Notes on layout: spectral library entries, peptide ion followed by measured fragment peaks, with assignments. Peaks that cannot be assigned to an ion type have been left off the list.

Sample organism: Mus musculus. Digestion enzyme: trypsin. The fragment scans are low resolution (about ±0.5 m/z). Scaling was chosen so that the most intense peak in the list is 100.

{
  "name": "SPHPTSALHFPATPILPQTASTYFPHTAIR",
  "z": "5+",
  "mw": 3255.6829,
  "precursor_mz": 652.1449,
  "ms2": [[110.17,38,"immonium H"],[120.14,38,"immonium F"],[136.13,28,"immonium Y"],[299.31,16,"y5(2+)"],[304.15,18,"b3-H2O or b6(2+)"],[322.14,21,"b3"],[347.90,22,"y6(2+)"],[460.29,21,"y4"],[464.91,29,"b9(2+)"],[538.53,37,"b10(2+)"],[597.41,20,"y5"],[607.35,17,"b6"],[622.51,16,"b12(2+)"],[694.43,100,"y6"],[695.49,39,"y6 M+1"],[778.12,31,"b15(2+)"],[841.50,33,"y7"],[842.48,19,"y7 M+1"],[1004.58,17,"y8"],[1075.53,16,"b10"],[1192.62,14,"y10"]]
}
How sure: secure, 99%

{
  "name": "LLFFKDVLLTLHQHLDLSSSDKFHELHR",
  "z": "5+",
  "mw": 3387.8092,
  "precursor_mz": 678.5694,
  "ms2": [[110.13,57,"immonium H"],[120.09,81,"immonium F"],[175.12,48,"y1"],[199.18,100,"a2"],[227.18,38,"b2"],[346.34,32,"a3 or y5(2+)"],[425.33,27,"y3"],[483.97,37,"y7(2+)"],[554.39,40,"y4"],[671.72,27,"y11(2+)"],[691.43,67,"y5"],[696.26,37,"y17(3+)"],[728.57,49,"y12(2+)"],[764.43,26,"b6"],[767.72,55,"y19(3+)"],[786.10,56,"y13(2+)"],[799.42,21,"y20-H2O(3+) or y20-NH3(3+)"],[805.45,48,"y20(3+)"],[838.47,47,"y6"],[839.49,30,"y6 M+1"],[842.78,55,"y14(2+) or y21(3+)"],[863.53,34,"b7"],[864.56,21,"b7 M+1"],[911.23,56,"y15(2+)"],[914.36,38,"y23(3+)"],[966.70,53,"y7"],[1043.87,22,"y17(2+)"]]
}
How sure: secure, 99%